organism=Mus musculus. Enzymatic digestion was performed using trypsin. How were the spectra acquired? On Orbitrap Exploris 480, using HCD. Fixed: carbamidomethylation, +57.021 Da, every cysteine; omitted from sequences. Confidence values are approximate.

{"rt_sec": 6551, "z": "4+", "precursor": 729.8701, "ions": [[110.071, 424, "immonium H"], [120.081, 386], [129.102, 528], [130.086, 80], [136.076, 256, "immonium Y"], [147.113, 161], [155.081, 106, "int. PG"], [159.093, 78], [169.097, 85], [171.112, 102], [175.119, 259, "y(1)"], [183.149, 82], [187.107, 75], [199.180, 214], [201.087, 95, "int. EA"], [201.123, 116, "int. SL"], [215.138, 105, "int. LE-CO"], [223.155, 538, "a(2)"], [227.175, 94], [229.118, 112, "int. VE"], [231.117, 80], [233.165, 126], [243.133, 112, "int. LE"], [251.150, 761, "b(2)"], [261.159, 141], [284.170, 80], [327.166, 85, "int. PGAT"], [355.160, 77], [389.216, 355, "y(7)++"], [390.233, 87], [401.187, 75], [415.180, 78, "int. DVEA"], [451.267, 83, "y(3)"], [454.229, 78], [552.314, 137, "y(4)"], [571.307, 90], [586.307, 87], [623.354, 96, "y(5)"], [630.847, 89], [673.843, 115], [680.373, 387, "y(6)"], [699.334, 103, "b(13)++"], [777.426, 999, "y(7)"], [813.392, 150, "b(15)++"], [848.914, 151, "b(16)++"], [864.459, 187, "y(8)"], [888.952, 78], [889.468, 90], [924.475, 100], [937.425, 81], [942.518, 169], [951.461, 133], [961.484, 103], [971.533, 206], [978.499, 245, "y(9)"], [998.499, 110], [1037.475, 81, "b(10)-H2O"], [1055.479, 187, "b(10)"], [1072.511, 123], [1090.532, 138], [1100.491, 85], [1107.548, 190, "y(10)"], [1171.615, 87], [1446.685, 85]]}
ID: HLPSSDSMSLKVDVEALENSPGATYIR, probability 0.90
PTMs: none
Elemental formula: C125H202N34O44S
Mass error: +6.1 ppm
Bonds covered: 14 of 26
Organism: Mus musculus
Residues the ladder does not order: H1-L2, P3-L10, K11-D13, V14-E15, Y25-I26